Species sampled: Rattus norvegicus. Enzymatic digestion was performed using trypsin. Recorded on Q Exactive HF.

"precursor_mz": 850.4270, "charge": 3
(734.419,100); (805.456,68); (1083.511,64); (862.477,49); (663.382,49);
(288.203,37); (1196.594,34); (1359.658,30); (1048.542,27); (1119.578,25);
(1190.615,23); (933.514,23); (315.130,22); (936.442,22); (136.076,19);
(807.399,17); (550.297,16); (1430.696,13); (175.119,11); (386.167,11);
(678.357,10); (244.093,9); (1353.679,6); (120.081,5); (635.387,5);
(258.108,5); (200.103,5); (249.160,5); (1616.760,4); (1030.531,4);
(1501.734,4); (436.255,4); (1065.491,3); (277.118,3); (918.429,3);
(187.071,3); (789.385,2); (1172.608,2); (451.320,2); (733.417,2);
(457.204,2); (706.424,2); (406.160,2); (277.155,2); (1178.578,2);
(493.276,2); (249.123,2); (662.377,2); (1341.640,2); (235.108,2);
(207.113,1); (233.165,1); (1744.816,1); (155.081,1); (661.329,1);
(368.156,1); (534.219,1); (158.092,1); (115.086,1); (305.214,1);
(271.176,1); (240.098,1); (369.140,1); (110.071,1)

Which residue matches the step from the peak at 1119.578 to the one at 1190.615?
That is a gap of 71.037, so it matches alanine (A) (residue mass 71.037).

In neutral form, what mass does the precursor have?
2548.259 Da, i.e. (m/z − 1.00728) × 3.

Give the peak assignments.
175.119 = y1 | 288.203 = y2 | 678.357 = y5 | 807.399 = y6 | 936.442 = y7 | 1083.511 = y8 | 1196.594 = y9 | 1359.658 = y10 | 1430.696 = y11 | 1501.734 = y12 | 1616.760 = y13 | 1744.816 = y15 | 436.255 = b1 | 493.276 = b2 | 550.297 = b3 | 663.382 = b4 | 734.419 = b5 | 805.456 = b6 | 862.477 = b7 | 933.514 = b8 | 1048.542 = b9 | 1119.578 = b10 | 1190.615 = b11 | 1353.679 = b12 | 158.092 = y1-NH3 | 271.176 = y2-NH3 | 661.329 = y5-NH3 | 789.385 = y6-H2O | 918.429 = y7-H2O | 1065.491 = y8-H2O | 1178.578 = y9-H2O | 1341.640 = y10-H2O | 1030.531 = b9-H2O | 1172.608 = b11-H2O | 635.387 = a4 | 706.424 = a5 | 187.071 = internal AD | 200.103 = internal AAG | 207.113 = internal AY-CO | 235.108 = internal AY | 240.098 = internal EQ-H2O | 244.093 = internal GAD | 249.123 = internal FE-CO | 249.160 = internal YI-CO | 258.108 = internal EQ | 277.118 = internal FE | 277.155 = internal YI | 315.130 = internal AGAD | 406.160 = internal FEE | 534.219 = internal FEEQ | 120.081 = imm F | 136.076 = imm Y | 305.214 = cleaved tag

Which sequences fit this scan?
1) (tmtpro)-MGGLAAGADAAYIFEEQFDIR - confident, 99%

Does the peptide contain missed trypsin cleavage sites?
No missed sites.

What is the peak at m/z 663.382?
That's b4 at m/z 663.382, in other words the first 4 residues (MGGL), charge 1+.

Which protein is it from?
ATP-dependent 6-phosphofructokinase, platelet type (Pfkp, P47860), residues 593 to 613.